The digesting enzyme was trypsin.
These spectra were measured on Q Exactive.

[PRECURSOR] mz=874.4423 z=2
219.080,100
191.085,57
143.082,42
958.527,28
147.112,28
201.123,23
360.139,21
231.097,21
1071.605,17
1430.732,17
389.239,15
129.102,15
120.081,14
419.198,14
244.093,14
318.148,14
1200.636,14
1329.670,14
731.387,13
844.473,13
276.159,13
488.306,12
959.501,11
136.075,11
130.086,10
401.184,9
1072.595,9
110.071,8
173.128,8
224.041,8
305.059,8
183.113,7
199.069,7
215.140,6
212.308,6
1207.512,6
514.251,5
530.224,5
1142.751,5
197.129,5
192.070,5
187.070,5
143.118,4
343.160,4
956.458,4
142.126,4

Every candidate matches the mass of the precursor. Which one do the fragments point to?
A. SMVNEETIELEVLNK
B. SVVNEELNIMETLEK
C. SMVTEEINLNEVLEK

C - SMVTEEINLNEVLEK. b and y ions that find a matching peak: 5 for A, 3 for B and 14 for C.

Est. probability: 0.99
Explained peaks:
129.10 → y1-H2O
130.09 → y1-NH3
147.11 → y1
173.13 → internal-VT-CO
183.11 → internal-VT-H2O
191.09 → a2
201.12 → internal-VT
219.08 → b2
231.10 → internal-TE
244.09 → internal-NE
276.16 → y2
318.15 → b3
343.16 → internal-NEV
360.14 → internal-TEE
389.24 → y3
401.18 → b4-H2O
419.20 → b4
488.31 → y4
530.22 → b5-H2O
731.39 → y6
844.47 → y7
958.53 → y8
1071.61 → y9
1200.64 → y10
1329.67 → y11
1430.73 → y12